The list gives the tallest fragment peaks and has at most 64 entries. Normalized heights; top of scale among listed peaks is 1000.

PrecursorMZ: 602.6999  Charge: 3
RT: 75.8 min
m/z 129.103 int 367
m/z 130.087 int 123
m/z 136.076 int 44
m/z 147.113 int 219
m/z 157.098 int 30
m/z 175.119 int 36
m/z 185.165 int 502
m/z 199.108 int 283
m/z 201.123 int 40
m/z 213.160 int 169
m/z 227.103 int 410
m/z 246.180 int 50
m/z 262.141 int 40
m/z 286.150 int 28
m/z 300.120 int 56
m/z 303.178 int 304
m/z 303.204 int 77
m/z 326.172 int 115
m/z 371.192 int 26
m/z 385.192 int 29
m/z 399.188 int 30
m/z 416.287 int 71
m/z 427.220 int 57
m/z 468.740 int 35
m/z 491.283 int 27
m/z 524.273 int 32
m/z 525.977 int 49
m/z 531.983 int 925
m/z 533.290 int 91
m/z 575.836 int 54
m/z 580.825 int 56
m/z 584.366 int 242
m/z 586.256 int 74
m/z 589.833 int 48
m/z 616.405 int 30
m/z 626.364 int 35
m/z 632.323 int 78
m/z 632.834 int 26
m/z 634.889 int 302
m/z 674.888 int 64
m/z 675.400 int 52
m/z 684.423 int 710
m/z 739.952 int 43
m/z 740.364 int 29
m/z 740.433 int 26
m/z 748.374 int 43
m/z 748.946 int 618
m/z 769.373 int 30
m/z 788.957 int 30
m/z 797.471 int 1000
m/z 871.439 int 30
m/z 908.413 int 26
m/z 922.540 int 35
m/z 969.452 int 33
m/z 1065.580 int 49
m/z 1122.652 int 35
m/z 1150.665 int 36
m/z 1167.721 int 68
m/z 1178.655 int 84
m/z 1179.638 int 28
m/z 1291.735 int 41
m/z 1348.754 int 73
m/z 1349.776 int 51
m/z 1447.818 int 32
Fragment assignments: 797.471 y15²⁺, 531.983 y15³⁺, 684.423 y13²⁺, 748.946 y14²⁺, 185.165 a2, 227.103 internal PE, 129.103 y1-H2O, 634.889 y12²⁺, 199.108 internal TP, 584.366 y11²⁺, 147.113 y1, 213.160 b2, 130.087 y1-NH3, 326.172 internal PEV, 303.204 y3, 416.287 y4, 1167.721 y11, 427.220 internal PEVT, 246.180 y2, 201.123 internal VT, 524.273 internal PEVTP, 616.405 y6, 788.957 y15-NH3²⁺, 157.098 internal GV, 740.433 y14-NH3²⁺
Rank 1: VLPEVTPNRLASIIGVK
Reliability: very high, 99%
Modifications: none
Mass error: +0.2 ppm
Bond coverage: 10 of 16
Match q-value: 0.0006
Organism: Mus musculus
Neutral mass: 1805.078 Da

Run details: The sample was taken from Mus musculus. The proteins underwent trypsin digestion. Setup: Q Exactive HF-X, HCD.